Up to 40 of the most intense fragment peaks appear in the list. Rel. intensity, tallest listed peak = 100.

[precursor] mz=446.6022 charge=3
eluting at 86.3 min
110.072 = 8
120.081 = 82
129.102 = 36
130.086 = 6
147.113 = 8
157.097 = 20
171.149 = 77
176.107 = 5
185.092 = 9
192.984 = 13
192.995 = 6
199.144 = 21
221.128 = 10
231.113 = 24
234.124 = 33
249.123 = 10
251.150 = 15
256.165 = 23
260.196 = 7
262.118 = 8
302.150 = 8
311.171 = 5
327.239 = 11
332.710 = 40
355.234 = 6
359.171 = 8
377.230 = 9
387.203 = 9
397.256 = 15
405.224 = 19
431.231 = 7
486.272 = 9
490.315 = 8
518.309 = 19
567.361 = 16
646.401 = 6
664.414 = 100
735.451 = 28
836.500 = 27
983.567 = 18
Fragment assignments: y1 +K at 147.113, y2 +L at 260.196, y3 +H at 397.256, y5 +GL at 567.361, y6 +P at 664.414, y6(2+) at 332.710, y7 +A at 735.451, y8 +T at 836.500, y9 +F at 983.567, b2 +VV at 199.144, b3 +G at 256.165, b4 +V at 355.234, y1-H2O at 129.102, y1-NH3 at 130.086, a2 at 171.149, a4 at 327.239, int. VG at 157.097, int. FT-CO at 221.128, int. FT-H2O at 231.113, int. FT at 249.123, int. LH at 251.150, int. PGLH at 405.224, int. PGLHL at 518.309, immonium H at 110.072, immonium F at 120.081
Best match: VVGVFTAPGLHLK (confident)
Modified residues: none | Calculated mass: 1336.7867 Da | Precursor mass error: -1.4 ppm | Explained intensity: 82% | Backbone bonds with an ion: 10 of 12 | Protein match: Angiotensinogen (AGT, P01019) | Position in protein: 199-211 | Taxon: Homo sapiens

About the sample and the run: Organism of origin: Homo sapiens. Recorded for this sample: extract: depleted plasma, basic reversed-phase peptide fraction; fraction: 2. Peptide fragmentation: HCD.